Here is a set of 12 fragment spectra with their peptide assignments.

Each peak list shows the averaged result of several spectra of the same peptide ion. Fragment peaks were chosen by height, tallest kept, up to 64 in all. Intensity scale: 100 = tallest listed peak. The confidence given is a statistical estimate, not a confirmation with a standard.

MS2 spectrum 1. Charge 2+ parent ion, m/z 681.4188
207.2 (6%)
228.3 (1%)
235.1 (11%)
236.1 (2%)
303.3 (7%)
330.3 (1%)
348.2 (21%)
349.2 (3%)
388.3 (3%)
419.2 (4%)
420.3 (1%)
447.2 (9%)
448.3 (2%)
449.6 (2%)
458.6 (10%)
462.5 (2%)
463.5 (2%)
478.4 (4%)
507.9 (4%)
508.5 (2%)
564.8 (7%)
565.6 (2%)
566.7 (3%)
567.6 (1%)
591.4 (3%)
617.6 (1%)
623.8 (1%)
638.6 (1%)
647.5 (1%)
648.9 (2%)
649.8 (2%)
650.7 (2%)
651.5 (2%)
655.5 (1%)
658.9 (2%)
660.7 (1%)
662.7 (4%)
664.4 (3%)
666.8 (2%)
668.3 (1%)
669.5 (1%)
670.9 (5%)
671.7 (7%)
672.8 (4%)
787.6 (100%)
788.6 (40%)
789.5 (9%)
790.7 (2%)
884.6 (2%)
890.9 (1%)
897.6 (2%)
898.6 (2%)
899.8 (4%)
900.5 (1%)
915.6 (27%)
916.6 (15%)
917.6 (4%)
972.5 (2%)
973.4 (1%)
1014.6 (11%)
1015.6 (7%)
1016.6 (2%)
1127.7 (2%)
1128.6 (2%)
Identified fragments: a2 207.2, b2 235.1, b3 348.2, a4 419.2, b4 447.2, b4 isotope 448.3, y8²⁺ 458.6, y4 478.4, y9²⁺ 507.9, y5 591.4, y7 787.6, y7 isotope 788.6, b8 884.6, y8-H2O 897.6, y8-NH3 898.6, y8 915.6, y8 isotope 916.6, y9 1014.6, y9 isotope 1015.6
Sequences that fit:
* SFLVKPVLGFVR: 99%

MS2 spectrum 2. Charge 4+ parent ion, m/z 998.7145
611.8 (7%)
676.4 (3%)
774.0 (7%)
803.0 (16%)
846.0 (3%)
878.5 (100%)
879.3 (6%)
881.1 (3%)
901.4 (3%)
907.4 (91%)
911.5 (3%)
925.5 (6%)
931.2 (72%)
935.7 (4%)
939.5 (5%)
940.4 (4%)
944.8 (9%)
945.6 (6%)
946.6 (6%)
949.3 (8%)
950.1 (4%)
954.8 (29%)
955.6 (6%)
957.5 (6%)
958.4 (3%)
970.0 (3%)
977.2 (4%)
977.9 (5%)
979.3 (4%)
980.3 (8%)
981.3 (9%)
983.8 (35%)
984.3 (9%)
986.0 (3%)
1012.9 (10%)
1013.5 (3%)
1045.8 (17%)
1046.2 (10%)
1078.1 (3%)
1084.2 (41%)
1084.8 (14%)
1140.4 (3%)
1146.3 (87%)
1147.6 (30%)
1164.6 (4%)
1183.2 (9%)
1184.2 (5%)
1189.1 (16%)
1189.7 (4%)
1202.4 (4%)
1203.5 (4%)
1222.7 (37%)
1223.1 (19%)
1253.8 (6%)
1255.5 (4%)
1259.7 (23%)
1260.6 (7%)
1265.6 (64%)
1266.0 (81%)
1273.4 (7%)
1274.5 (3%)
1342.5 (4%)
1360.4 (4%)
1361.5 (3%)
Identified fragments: y21³⁺ 803.0, y23³⁺ 878.5, y24³⁺ 907.4, y25³⁺ 931.2, b8-H2O 939.5, y26³⁺ 954.8, b8 957.5, b8 isotope 958.4, y27³⁺ 983.8, y28³⁺ 1012.9, y29³⁺ 1045.8, y30³⁺ 1084.2, y31³⁺ 1146.3, y11 1222.7, y34³⁺ 1265.6
Sequences that fit:
* VVETQWDVSSAASPESPQEC(+57.02)ARPEEPASPEEPPSRR: 90%

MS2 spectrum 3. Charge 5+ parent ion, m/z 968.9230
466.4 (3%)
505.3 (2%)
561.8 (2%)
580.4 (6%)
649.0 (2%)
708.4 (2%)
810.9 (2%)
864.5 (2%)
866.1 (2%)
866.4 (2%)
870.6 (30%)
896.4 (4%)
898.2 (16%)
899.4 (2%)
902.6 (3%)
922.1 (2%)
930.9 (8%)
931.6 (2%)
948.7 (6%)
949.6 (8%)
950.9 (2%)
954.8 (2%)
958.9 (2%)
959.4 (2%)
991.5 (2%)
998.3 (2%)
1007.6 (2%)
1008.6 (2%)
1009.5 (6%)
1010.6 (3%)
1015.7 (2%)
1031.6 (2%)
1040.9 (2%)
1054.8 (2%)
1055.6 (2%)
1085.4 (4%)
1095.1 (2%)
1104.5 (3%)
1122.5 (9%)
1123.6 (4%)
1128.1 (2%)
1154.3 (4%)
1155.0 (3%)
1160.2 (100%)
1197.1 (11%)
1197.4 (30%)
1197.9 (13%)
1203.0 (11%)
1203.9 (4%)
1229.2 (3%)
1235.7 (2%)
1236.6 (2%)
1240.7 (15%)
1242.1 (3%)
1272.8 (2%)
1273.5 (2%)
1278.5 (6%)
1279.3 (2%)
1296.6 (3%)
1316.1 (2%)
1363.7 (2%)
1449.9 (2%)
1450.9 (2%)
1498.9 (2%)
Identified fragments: y5 580.4, b9 896.4, b10 1009.5, b10 isotope 1010.6, b11 1122.5, b11 isotope 1123.6, y29³⁺ 1160.2, y30-NH3³⁺ or y30-H2O³⁺ 1197.1, b12 1235.7, b12 isotope 1236.6, y31³⁺ 1240.7
Sequences that fit:
* VPLGESVTLLLIQPQC(+57.02)ASDLDRVEVLVFQHDFLTWIKNPPPR: 90%

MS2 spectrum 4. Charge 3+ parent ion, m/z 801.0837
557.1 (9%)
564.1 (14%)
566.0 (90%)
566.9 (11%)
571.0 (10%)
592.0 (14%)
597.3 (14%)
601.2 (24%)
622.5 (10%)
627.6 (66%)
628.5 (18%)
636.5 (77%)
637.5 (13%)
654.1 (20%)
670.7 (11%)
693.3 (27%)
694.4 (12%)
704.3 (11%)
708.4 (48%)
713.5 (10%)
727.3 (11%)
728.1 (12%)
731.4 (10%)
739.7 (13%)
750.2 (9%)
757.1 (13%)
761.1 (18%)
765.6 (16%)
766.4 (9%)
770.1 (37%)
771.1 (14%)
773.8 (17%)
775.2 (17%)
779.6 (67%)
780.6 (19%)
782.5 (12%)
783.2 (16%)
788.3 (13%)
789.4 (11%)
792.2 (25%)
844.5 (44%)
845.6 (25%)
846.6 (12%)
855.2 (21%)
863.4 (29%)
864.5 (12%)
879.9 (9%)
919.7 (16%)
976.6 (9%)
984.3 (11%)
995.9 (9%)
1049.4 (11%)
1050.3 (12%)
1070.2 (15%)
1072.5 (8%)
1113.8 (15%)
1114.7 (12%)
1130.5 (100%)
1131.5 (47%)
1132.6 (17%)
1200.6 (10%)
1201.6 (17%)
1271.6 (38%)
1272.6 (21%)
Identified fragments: y4 564.1, y10²⁺ 566.0, y11²⁺ or b11²⁺ 601.2, b12²⁺ 636.5, y5 693.3, y5 isotope 694.4, b14²⁺ or b7-H2O 713.5, b7 731.4, b15²⁺ 770.1, y14²⁺ 779.6, b8 844.5, b8 isotope 845.6, b17²⁺ 855.2, y7 863.4, y7 isotope 864.5, b18²⁺ 919.7, y8 976.6, b19²⁺ 984.3, b10 1072.5, y10 1130.5, y10 isotope 1131.5, b11 1200.6, y11 1201.6, b12 1271.6, b12 isotope 1272.6
Sequences that fit:
* RFVGLGTLPMQAPGLAVEEMER: 99%

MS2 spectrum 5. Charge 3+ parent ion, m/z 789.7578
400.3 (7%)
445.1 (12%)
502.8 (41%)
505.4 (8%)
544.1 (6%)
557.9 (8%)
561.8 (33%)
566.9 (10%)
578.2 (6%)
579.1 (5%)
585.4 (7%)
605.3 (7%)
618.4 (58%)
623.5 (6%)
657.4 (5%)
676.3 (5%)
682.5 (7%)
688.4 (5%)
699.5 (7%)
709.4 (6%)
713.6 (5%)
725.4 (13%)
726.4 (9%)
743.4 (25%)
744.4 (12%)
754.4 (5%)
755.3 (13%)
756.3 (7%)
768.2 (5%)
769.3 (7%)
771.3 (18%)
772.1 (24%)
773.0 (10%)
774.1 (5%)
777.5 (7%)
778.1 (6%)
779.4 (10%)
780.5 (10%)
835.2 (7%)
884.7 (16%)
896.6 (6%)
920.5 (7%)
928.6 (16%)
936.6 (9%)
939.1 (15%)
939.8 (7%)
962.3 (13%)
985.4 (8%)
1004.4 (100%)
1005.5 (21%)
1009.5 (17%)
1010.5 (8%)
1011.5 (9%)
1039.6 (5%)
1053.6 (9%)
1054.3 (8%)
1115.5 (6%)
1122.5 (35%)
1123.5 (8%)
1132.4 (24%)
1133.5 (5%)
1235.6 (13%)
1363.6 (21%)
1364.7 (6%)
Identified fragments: y9²⁺ 502.8, b11²⁺ 561.8, y10²⁺ 566.9, y5 605.3, b12²⁺ 618.4, y11²⁺ 623.5, y6 676.3, a8 755.3, y7 779.4, b9 896.6, y17²⁺ 936.6, y9 1004.4, y9 isotope 1005.5, b10 1009.5, b10 isotope 1010.5, b20²⁺ 1039.6, b11 1122.5, b11 isotope 1123.5, y10 1132.4, y10 isotope 1133.5, b12 1235.6, b13 1363.6, b13 isotope 1364.7
Sequences that fit:
* VPLGESVTLLLIQPQCASDLDR: 90%

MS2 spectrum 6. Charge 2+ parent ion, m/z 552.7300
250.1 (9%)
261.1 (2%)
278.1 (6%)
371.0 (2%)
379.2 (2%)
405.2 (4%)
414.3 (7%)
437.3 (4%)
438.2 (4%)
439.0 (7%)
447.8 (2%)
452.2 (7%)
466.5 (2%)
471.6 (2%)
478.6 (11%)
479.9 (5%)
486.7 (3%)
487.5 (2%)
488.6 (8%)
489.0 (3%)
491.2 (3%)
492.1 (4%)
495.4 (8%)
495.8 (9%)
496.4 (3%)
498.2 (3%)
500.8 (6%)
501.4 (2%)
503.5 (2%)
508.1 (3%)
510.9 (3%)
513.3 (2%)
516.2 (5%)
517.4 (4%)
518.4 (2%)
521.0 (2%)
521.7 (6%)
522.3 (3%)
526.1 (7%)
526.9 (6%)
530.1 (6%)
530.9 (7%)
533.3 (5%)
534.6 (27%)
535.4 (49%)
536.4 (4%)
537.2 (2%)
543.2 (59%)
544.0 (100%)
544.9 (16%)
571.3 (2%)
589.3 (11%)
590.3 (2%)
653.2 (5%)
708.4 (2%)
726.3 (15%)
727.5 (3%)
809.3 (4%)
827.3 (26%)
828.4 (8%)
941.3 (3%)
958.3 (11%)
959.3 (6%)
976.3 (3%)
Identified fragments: a2 250.1, b2-NH3 261.1, b2 278.1, b3 379.2, y4 452.2, y8²⁺ 495.8, b4-H2O 498.2, b4 516.2, prec-H2O²⁺ 544.0, y5-H2O 571.3, y5 589.3, y5 isotope 590.3, b5 653.2, y6 726.3, y7-H2O 809.3, y7 827.3, y7 isotope 828.4, b8-NH3 941.3, b8 958.3, b8 isotope 959.3
Sequences that fit:
* NYTHHSCDK: 99%

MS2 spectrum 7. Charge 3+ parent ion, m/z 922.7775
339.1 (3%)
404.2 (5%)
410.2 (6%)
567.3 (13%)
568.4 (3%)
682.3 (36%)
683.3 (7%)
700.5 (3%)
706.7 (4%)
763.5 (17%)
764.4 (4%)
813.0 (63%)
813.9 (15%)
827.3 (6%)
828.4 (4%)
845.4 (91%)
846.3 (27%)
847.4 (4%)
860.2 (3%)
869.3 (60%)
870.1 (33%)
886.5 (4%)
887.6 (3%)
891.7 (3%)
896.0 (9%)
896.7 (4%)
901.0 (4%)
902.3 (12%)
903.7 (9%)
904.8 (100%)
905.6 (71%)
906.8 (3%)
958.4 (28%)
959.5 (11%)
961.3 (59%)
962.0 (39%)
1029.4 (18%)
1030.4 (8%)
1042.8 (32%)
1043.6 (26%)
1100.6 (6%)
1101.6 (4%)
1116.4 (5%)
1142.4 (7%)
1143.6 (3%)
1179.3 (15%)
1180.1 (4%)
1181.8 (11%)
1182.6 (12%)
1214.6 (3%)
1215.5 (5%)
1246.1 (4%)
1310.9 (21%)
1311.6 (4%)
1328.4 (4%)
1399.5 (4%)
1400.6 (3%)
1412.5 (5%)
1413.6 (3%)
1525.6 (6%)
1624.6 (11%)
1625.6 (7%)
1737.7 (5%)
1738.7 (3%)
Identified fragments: b3 339.1, y3 404.2, b4 410.2, y4 567.3, y4 isotope 568.4, y5 682.3, y5 isotope 683.3, b13²⁺ 706.7, b14²⁺ 763.5, b15²⁺ 813.0, y6-H2O 827.3, y6 845.4, y6 isotope 846.3, b16²⁺ 869.3, b17-H2O²⁺ 896.0, b17²⁺ 904.8, y7 958.4, y7 isotope 959.5, b18²⁺ 961.3, y8 1029.4, y8 isotope 1030.4, b19²⁺ 1042.8, b20²⁺ 1100.6, y9 1142.4, y9 isotope 1143.6, y20²⁺ 1179.3, b21²⁺ 1181.8, y21²⁺ 1214.6, b22²⁺ 1246.1, b23²⁺ 1310.9, y23²⁺ 1328.4, b13 1412.5, b13 isotope 1413.6, b14 1525.6, b15 1624.6, b15 isotope 1625.6, b16 1737.7, b16 isotope 1738.7
Sequences that fit:
* Q(-17.03)QVAPMDDETGKELVLALYDYQEK: 99%

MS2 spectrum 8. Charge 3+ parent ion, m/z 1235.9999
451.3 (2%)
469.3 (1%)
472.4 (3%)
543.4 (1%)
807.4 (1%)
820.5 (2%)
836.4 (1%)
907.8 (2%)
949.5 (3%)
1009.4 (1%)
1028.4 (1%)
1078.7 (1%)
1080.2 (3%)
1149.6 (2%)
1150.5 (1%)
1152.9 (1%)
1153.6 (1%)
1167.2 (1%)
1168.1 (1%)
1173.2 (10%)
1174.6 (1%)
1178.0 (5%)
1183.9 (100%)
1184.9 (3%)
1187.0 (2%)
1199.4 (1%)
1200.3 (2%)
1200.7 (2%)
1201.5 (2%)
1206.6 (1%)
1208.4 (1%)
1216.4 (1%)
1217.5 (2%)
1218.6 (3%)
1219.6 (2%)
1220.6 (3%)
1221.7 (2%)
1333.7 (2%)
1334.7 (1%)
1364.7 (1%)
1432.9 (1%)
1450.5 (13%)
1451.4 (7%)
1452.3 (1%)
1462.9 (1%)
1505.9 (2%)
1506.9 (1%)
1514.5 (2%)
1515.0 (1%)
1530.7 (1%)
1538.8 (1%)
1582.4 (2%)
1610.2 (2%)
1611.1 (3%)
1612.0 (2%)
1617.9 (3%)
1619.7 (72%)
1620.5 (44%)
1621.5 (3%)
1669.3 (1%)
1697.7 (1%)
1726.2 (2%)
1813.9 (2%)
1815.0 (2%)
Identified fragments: y4 472.4, y8 949.5, y29³⁺ 1080.2, y10 1149.6, y10 isotope 1150.5, y11 1220.6, y11 isotope 1221.7, y12 1333.7, y12 isotope 1334.7, y26²⁺ 1450.5, b31²⁺ 1617.9, y29²⁺ 1619.7, y17 1813.9, y17 isotope 1815.0
Sequences that fit:
* SAPGGVPLQPQELEFTKLPNGLVIASLENYAPLSR: 99%

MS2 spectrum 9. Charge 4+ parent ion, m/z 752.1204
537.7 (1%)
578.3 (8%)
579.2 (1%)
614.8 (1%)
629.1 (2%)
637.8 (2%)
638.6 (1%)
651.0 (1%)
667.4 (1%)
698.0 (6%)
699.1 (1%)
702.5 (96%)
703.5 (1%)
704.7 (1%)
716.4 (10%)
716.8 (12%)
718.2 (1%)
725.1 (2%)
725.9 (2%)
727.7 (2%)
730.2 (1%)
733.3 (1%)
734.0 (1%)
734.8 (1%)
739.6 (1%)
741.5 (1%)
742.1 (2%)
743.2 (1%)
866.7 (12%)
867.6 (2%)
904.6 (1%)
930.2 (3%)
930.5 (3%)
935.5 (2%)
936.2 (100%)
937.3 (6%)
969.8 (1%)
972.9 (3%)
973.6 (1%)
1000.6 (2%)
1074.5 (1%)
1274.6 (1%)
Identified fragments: y15³⁺ 578.3, b12²⁺ 637.8, b14-H2O²⁺ 742.1, y15²⁺ 866.7, y25³⁺ 936.2
Sequences that fit:
* VTPSQEHLDGPLPEPFSNGEIQKENSR: 90%

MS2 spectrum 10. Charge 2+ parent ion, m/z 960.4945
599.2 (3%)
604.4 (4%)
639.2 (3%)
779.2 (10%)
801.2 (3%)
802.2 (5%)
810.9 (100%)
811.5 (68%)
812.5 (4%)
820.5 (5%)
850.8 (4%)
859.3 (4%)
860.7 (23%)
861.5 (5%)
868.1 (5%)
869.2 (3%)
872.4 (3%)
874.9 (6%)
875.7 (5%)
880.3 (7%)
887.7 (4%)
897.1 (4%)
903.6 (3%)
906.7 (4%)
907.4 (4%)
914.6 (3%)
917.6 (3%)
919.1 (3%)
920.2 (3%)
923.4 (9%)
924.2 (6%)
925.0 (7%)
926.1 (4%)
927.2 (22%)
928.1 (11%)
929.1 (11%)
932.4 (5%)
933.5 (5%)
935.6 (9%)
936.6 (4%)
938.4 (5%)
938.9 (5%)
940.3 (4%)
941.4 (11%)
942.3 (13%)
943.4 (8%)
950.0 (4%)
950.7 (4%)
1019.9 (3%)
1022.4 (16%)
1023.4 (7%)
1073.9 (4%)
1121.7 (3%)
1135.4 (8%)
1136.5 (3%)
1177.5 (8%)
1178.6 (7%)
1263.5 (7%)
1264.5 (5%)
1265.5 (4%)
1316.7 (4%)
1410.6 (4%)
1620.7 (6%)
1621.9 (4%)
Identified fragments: b6-H2O 639.2, y15²⁺ 810.9, y16²⁺ 860.7, y9 1022.4, y9 isotope 1023.4, y10 1135.4, y10 isotope 1136.5, y12 1263.5, y12 isotope 1264.5, y13 1410.6, y15 1620.7
Sequences that fit:
* VTVPLM(+15.99)GAISDLC(+57.02)EALSK: 90%

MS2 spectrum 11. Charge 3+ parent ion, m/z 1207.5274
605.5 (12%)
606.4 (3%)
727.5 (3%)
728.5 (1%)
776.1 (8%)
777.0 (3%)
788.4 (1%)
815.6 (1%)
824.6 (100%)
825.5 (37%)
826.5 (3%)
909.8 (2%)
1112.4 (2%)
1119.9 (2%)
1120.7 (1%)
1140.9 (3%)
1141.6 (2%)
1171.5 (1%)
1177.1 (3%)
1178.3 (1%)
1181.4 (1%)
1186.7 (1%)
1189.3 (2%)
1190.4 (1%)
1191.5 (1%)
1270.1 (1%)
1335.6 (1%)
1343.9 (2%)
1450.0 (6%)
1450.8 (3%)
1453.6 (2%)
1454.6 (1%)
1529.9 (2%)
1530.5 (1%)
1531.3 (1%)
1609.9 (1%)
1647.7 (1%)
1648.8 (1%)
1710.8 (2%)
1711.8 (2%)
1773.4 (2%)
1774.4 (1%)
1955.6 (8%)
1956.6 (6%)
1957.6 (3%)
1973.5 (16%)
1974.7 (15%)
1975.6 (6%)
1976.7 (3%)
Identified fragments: y11²⁺ 605.5, y13²⁺ 727.5, y14²⁺ 776.1, y15²⁺ 824.6, y20²⁺ 1119.9, y29³⁺ 1140.9, y21²⁺ 1177.1, y25²⁺ 1450.0, y15 1647.7, y15 isotope 1648.8, b16-H2O 1955.6, b16-H2O isotope 1956.6, b16 1973.5, b16 isotope 1974.7
Sequences that fit:
* TVSDC(+57.02)C(+57.02)PDFWDFC(+57.02)LGIPPPFPPVQGC(+57.02)MHAGR: 99%

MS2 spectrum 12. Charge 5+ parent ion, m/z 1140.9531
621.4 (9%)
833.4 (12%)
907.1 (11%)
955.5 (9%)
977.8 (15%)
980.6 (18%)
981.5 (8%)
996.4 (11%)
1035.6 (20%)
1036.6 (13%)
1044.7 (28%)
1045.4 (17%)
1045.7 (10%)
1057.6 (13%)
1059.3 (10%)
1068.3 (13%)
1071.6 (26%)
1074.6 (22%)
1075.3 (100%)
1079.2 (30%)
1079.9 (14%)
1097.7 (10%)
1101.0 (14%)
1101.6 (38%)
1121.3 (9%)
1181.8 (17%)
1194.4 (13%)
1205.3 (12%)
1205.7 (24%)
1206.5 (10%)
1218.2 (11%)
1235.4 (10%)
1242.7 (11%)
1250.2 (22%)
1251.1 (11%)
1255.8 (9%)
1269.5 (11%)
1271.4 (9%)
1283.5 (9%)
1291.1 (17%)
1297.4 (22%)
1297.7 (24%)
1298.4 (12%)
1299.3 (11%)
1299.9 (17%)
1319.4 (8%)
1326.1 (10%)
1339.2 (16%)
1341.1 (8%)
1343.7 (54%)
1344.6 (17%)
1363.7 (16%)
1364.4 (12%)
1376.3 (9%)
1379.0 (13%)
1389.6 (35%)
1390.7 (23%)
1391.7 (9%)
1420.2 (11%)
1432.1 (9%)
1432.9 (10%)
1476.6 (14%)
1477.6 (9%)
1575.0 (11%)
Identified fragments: y5 621.4, y7 833.4, b16²⁺ 907.1, y8 980.6, y8 isotope 981.5, b18²⁺ 1044.7, y28³⁺ 1075.3, b28³⁺ 1101.6, b12 1283.5, b22²⁺ 1297.7, y23²⁺ 1299.9, y12 1389.6, y12 isotope 1390.7, y13 1476.6, y13 isotope 1477.6
Sequences that fit:
* SLMPLSHYGPLSFHNMFQPFFDMIHQAQQAMDVQLHSPALQFPDVDFLK: 90%

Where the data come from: The sample derives from Rattus norvegicus. The experiment used CID for fragmentation. Fragment m/z values are accurate only to about 0.5.